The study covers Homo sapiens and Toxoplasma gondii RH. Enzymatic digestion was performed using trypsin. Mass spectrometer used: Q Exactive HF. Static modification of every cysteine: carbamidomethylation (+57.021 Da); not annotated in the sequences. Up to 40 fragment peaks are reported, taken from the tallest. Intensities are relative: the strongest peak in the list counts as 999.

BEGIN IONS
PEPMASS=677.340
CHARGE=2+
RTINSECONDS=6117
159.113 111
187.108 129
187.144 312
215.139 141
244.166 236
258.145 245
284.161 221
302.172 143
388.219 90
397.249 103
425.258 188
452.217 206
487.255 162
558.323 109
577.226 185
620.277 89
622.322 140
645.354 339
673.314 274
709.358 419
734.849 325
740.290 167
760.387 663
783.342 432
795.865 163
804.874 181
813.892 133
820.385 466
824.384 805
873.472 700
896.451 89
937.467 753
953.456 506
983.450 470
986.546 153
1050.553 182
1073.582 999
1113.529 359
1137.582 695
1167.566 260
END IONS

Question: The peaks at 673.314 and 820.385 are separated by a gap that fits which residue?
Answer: Measured gap 147.071 versus residue mass 147.068: a match to phenylalanine (F).

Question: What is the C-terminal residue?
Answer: The residue is lysine (K).

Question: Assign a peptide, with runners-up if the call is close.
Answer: SVALYFADGADPK (99%)

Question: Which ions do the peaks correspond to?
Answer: 244.166 -> y_2 | 487.255 -> y_5 | 673.314 -> y_7 | 820.385 -> y_8 | 983.450 -> y_9 | 1167.566 -> y_11 | 187.108 -> b_2 | 258.145 -> b_3 | 159.113 -> a_2
Probable co-eluting peptide: TLSIIDSGIGM[+15.9949]TK [z=2] - 215.139 -> b_2 | 302.172 -> b_3 | 452.217 -> y_4 | 622.322 -> y_6 | 709.358 -> y_7 | 824.384 -> y_8 | 937.467 -> y_9 | 1050.553 -> y_10 | 1137.582 -> y_11